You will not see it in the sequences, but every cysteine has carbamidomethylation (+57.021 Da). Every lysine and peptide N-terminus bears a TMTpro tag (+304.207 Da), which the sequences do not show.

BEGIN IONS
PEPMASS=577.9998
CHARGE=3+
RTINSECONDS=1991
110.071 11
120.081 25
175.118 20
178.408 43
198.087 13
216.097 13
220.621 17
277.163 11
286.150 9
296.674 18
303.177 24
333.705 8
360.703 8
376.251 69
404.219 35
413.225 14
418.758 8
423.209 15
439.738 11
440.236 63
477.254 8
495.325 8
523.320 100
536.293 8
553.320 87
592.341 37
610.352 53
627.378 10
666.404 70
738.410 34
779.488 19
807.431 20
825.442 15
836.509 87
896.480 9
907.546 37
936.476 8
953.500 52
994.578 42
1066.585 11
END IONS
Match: AFSQSAGLILHQR - 99%
Elemental formula: C71[13C]7H127N21[15N]2O21
Mass error: +1.3 ppm
Backbone bonds with an ion: 12 of 12
From protein: Zinc finger protein with KRAB and SCAN domains 8 (ZKSCAN8, Q15776)
Marked peaks: 523.320 is b2 | 553.320 is y4 | 836.509 is y7 | 666.404 is y5 | 376.251 is b1 | 440.236 is y3 | 610.352 is b3 | 953.500 is b7 | 994.578 is y9 | 592.341 is b3-18 | 907.546 is y8 | 738.410 is b4 | 120.081 is F immonium | 303.177 is y2 | 175.118 is y1 | 807.431 is b5-18 | 779.488 is y6 | 220.621 is y3^2 | 825.442 is b5 | 423.209 is y3-17 | 198.087 is internal SQ-18 | 216.097 is internal SQ | 277.163 is y4^2 | 1066.585 is b8 | 110.071 is H immonium | 286.150 is y2-17 | 896.480 is b6 | 536.293 is y4-17 | 333.705 is y5^2 | 936.476 is b7-17 | 418.758 is y7^2 | 495.325 is a2

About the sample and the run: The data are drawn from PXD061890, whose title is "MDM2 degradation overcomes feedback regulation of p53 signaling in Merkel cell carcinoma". The specimen is from Homo sapiens. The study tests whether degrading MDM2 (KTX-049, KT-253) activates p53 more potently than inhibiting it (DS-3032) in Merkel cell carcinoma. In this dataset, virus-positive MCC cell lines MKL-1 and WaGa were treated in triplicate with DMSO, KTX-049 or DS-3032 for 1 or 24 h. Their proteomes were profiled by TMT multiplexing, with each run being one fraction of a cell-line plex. The protease used was trypsin. Fragmentation was carried out by HCD, with Orbitrap Fusion Lumos as the instrument.